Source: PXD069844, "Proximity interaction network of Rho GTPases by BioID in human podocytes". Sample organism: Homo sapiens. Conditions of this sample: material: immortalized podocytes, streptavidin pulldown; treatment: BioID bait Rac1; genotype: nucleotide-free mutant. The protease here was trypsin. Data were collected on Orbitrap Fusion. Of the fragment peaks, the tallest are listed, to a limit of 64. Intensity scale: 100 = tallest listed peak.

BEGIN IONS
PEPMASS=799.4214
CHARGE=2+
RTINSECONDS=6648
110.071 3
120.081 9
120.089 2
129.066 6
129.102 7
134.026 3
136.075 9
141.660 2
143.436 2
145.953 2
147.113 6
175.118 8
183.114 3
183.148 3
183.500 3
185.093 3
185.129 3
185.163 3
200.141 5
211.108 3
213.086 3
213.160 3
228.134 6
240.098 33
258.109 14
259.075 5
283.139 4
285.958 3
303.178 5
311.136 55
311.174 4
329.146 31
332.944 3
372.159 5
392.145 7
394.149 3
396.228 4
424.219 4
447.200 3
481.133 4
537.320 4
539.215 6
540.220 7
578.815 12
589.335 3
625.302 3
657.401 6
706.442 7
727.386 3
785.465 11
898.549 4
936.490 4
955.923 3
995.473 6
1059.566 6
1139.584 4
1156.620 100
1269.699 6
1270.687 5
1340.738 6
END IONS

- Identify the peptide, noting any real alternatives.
  EQALPC[Carboxymethyl]IQIQLQR [99%]

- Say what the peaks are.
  [(175.118, "y1"), (185.129, "int(AL)"), (240.098, "b2-H2O"), (258.109, "b2"), (259.075, "int(PC[Carboxymethyl])"), (303.178, "y2"), (311.136, "b3-H2O"), (329.146, "b3"), (372.159, "int(LPC[Carboxymethyl])"), (424.219, "b4-H2O"), (578.815, "y9++"), (657.401, "y5"), (785.465, "y6"), (898.549, "y7"), (1059.566, "y8"), (1139.584, "y9-NH3"), (1156.620, "y9"), (1269.699, "y10"), (1340.738, "y11")]